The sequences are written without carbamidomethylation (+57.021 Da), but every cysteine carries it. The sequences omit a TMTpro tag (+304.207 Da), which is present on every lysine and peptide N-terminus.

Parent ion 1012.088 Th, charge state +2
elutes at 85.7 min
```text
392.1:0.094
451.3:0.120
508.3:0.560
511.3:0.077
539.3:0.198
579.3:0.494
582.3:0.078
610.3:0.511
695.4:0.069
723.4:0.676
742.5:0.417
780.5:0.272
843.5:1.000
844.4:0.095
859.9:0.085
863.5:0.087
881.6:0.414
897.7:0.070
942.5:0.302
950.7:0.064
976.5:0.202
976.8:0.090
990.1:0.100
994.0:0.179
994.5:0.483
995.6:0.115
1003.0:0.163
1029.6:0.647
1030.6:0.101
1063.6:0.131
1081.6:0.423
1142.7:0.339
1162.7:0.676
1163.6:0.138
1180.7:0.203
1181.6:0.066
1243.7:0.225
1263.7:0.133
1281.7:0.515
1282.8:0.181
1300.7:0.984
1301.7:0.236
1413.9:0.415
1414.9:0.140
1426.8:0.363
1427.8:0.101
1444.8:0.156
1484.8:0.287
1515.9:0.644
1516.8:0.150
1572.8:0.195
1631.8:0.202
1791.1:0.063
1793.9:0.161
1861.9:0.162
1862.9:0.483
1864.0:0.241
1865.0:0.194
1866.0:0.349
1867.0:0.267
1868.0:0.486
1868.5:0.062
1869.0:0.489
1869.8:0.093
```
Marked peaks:
* 451.3 = y1
* 508.3 = y2
* 579.3 = y3
* 742.5 = y4
* 843.5 = y5
* 942.5 = y6
* 1029.6 = y7
* 1142.7 = y8
* 1243.7 = y9
* 1300.7 = y10
* 1413.9 = y11
* 1484.8 = y12
* 1631.8 = y13
* 392.1 = b1
* 539.3 = b2
* 610.3 = b3
* 723.4 = b4
* 780.5 = b5
* 881.6 = b6
* 994.5 = b7
* 1081.6 = b8
* 1180.7 = b9
* 1281.7 = b10
* 1444.8 = b11
* 1515.9 = b12
* 1572.8 = b13
* 863.5 = b6-H2O
* 976.5 = b7-H2O
* 1063.6 = b8-H2O
* 1162.7 = b9-H2O
* 1263.7 = b10-H2O
* 1426.8 = b11-H2O
* 511.3 = a2
* 582.3 = a3
* 695.4 = a4
* 1003.0 = parent-H2O 2+
* 844.4 = y5 iso1
* 995.6 = b7 iso1
* 1030.6 = y7 iso1
* 1163.6 = b9-H2O iso1
* 1181.6 = b9 iso1
* 1282.8 = b10 iso1
* 1301.7 = y10 iso1
* 1414.9 = y11 iso1
* 1427.8 = b11-H2O iso1
* 1516.8 = b12 iso1
Possible identities: {"SFALGTLSVTYAGK": "99%"}
Modifications: only the fixed ones; Elemental formula: C81[13C]14H153N17[15N]4O26; Matched intensity: 79%; Protein: Peptidase M20 domain-containing protein 2 (KY5_3422c, A0A291Q9G8); Position in protein: 169-182; Order not shown by the fragments: none

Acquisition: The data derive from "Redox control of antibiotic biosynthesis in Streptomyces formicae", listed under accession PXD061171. The sample originates from Streptomyces formicae. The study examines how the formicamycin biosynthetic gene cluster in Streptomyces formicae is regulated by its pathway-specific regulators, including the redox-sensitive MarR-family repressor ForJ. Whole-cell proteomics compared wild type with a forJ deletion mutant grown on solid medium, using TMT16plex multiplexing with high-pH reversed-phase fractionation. Sample details: material: whole-cell biomass; medium: SFM agar; time: 5 days growth. Digest: trypsin. MS/MS on Orbitrap Eclipse, fragmentation by CID. Fragment masses are of low resolution, good to about 0.5 m/z.